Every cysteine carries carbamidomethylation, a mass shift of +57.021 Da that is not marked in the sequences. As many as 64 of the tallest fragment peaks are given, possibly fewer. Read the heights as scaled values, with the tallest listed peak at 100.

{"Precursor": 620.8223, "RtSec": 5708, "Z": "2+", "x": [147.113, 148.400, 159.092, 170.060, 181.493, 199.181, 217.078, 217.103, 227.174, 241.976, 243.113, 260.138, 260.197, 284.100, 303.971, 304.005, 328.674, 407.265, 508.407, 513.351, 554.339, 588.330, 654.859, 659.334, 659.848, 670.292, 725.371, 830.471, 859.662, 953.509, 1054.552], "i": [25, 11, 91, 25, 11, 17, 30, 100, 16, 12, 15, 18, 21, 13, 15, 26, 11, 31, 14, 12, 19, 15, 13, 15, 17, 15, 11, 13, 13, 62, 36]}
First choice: WTGDNLFFIK 0.99
Elemental formula: C61H85N13O15
Monoisotopic mass: 1239.6288 Da
Error: +1.0 ppm
Explained intensity: 41%
Backbone bonds with an ion: 6 of 9
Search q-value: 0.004
Organism: Danio rerio
Stretches of unproven order: G3-L6
Identified fragments: {"147.113": "y1", "159.092": "imm(W)", "260.138": "a2", "260.197": "y2", "407.265": "y3", "554.339": "y4", "953.509": "y8", "1054.552": "y9"}

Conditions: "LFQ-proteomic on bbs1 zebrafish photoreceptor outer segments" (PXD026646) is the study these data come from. The specimen is from Danio rerio. Recorded for this sample: material: photoreceptor outer segments (retina); genotype: bbs1 knockout; time: adult, 5 months; extract: sucrose gradient enriched outer segments. enzyme=trypsin. Fragmentation was carried out by HCD, with Q Exactive HF as the instrument.